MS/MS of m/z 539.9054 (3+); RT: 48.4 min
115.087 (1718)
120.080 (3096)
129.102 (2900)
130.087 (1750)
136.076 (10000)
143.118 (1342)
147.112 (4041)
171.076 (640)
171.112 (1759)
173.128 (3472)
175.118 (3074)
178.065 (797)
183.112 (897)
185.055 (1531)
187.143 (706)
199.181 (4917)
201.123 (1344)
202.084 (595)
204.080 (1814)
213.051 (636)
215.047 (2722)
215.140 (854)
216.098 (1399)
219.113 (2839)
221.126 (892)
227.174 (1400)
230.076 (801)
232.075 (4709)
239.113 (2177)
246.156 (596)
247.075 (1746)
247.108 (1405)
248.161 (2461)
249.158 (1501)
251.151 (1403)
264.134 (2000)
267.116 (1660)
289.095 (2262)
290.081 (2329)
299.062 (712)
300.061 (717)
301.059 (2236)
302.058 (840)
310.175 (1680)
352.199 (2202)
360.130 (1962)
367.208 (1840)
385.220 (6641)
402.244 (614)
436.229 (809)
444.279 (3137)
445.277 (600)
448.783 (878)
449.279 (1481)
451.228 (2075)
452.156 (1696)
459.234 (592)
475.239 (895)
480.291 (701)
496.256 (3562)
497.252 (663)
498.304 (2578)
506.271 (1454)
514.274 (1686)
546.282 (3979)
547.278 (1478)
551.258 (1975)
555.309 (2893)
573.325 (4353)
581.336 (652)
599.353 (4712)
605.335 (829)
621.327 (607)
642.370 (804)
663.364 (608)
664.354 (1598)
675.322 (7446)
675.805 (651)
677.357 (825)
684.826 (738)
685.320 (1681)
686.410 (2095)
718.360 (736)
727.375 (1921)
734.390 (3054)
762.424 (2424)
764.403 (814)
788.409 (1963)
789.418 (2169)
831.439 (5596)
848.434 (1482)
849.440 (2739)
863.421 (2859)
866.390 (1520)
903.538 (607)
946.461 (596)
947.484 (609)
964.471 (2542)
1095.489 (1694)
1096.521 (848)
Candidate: AC(+57.02)QYMDSYTIHTK (confident, 99%)
Modified residues: carbamidomethylation on C2 | Precursor mass error: -1.2 ppm | Bond coverage: 10 of 12 | Observed mass: 1616.694 Da | Residues the ladder does not order: A1-C2, Y4-M5
Fragment assignments:
129.10 → y1-H2O
130.09 → y1-NH3
136.08 → immonium Y
147.11 → y1
204.08 → a2
232.08 → b2
248.16 → y2
352.20 → int(TIH)
360.13 → b3
367.21 → y3-H2O
385.22 → y3
452.16 → int(C(+57.02)QY)
480.29 → y4-H2O
498.30 → y4
581.34 → y5-H2O
599.35 → y5
684.83 → y11-H2O^2
685.32 → y11-NH3^2
762.42 → y6
831.44 → y7-H2O
849.44 → y7
946.46 → y8-H2O
964.47 → y8

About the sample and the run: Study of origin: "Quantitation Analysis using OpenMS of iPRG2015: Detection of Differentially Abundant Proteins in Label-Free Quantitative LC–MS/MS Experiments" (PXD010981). The sample was obtained from Saccharomyces cerevisiae. Sample details: strain: S288c (ATCC 204508); material: tryptic digest of whole cells with spiked-in protein digests; spike-in mixture: sample 1. Proteolytic enzyme: trypsin. Run on Q Exactive, fragmented with HCD.